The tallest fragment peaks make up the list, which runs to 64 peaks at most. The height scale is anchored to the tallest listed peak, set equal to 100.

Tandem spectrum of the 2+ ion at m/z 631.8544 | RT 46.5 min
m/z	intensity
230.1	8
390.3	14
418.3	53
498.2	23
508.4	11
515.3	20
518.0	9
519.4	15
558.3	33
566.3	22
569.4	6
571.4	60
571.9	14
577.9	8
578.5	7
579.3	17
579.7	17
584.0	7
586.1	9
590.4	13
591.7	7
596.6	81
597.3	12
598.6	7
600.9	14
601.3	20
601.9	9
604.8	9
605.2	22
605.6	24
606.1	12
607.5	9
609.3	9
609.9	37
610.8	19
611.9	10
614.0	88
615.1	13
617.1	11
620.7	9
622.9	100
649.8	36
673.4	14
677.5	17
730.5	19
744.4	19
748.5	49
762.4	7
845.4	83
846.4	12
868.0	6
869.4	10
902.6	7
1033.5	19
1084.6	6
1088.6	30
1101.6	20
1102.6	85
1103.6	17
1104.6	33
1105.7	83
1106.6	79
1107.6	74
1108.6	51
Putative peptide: (+304.21)-LTASAPGGER, probability 99%
Elemental formula: C47[13C]7H92N14[15N]2O18 | Bond coverage: 7 of 9 | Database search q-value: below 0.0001 | Protein: ATP-dependent RNA helicase (KY5_1954, A0A291Q5T5) | Observed mass: 1261.694 Da | Order not fixed by the main ion series: P6-G7, G8-E9
Labelled peaks: y5+ = 515.3 | y7+ +SA = 673.4 | y8+ +A = 744.4 | y9+ +T = 845.4 | b1+ +(+304.21)-L = 418.3 | b2+ +T = 519.4 | b3+ +A = 590.4 | b4+ +S = 677.5 | b5+ +A = 748.5 | b7+ +PG = 902.6 | b9+ +GE = 1088.6 | y5-NH3+ = 498.2 | y6-NH3+ = 569.4 | b5-H2O+ = 730.5 | a1+ = 390.3 | parent-H2O++ = 622.9 | y9+ iso1 = 846.4

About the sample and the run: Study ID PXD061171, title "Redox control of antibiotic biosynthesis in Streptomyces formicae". The sample material stems from Streptomyces formicae. Recorded for this sample: material: whole-cell biomass; medium: SFM agar; time: 5 days growth. The digest was prepared with trypsin. MS/MS on Orbitrap Eclipse, fragmentation by CID. MS2 resolution: low (0.5 m/z tolerance).